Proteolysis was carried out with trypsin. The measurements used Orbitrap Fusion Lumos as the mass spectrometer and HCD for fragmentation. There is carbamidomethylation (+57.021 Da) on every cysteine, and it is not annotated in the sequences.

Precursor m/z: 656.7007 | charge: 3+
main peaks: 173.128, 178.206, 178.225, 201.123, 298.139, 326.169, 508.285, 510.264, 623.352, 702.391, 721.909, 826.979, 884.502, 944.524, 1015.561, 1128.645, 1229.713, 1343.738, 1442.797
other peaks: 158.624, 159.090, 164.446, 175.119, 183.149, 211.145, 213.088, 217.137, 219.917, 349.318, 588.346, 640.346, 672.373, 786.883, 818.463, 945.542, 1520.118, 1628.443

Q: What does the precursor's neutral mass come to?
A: It is 1967.080 Da, since (m/z − 1.00728) × 3 gives that value.

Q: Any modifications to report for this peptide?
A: Yes, as follows: a diglycine remnant of ubiquitin on K11.

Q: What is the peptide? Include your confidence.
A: LSDPIVNTLAK(+114.04)NSNLVR (confidence 0.99)

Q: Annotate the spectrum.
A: a2 173.128, y1 175.119, int. PI-CO 183.149, b2 201.123, int. PI 211.145, int. DP 213.088, b3-H2O 298.139, int. DPI 326.169, y8 2+ 508.285, y5 588.346, y11 2+ 672.373, y6 702.391, y12 2+ 721.909, y14-NH3 2+ 818.463, y14 2+ 826.979, y7 944.524, y8 1015.561, y9 1128.645, y11 1343.738, y12 1442.797

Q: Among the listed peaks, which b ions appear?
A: b2.

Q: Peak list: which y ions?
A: y1, y5, y6, y7, y8, y9, y11, y12 and y14.

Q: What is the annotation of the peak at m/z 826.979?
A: Identity of m/z 826.979: y14 2+ - the last 14 residues (PIVNTLAKNSNLVR), charge 2+.

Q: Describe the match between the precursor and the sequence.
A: Expected m/z 656.7006; deviation +0.1 ppm.